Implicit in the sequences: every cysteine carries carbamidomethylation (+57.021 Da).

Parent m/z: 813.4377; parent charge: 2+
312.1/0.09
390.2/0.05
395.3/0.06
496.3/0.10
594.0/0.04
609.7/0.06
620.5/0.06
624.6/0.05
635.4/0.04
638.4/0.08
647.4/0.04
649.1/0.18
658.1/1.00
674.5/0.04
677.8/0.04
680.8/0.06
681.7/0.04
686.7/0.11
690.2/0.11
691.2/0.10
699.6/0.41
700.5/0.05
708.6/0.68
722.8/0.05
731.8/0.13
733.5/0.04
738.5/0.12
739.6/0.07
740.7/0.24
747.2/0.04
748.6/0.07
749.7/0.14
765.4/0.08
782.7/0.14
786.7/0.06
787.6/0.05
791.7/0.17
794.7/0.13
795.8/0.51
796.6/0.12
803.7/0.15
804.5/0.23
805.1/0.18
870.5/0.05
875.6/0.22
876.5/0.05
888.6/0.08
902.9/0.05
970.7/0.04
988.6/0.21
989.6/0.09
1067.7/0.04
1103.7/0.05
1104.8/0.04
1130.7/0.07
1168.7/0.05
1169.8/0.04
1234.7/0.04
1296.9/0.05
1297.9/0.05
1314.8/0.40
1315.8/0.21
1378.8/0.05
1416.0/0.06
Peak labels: 395.3 (y_3), 496.3 (y_4), 624.6 (y_5), 738.5 (y_6), 875.6 (y_7), 988.6 (y_8), 1103.7 (y_9), 1314.8 (y_11), 658.1 (y_11++), 708.6 (y_12++), 312.1 (b_3), 638.4 (b_6), 888.6 (b_8), 1130.7 (b_10), 1378.8 (b_12), 740.7 (b_13++), 970.7 (y_8-H2O), 649.1 (y_11-H2O++), 699.6 (y_12-H2O++), 620.5 (b_6-H2O), 733.5 (b_7-H2O), 870.5 (b_8-H2O), 804.5 (precursor-H2O++), 739.6 (y_6 M+1), 876.5 (y_7 M+1), 989.6 (y_8 M+1), 1104.8 (y_9 M+1), 1315.8 (y_11 M+1)
Best hit: PLTPNDIHNKTFTK
Chance of being right: 0.99
Modified residues: none
Molecular formula: C73H116N20O22
Mass error: +2.2 ppm
Intensity explained: 61%
From protein: Septum site-determining protein DivIVA (divIVA, P71021)
Location: 2-15
Measured neutral mass: 1624.861 Da
Order taken from the database: P1-L2, P4-N5

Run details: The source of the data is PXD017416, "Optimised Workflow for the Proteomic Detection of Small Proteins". The sample originates from Bacillus subtilis subsp. subtilis str. 168. Sample details: strain: 168 trp+; material: cells (intracellular proteins); extract: Arg-C digest; method: LTQ Orbitrap Elite, CID. Fragmentation | CID. Fragments were measured at unit resolution, so match them within 0.5 m/z.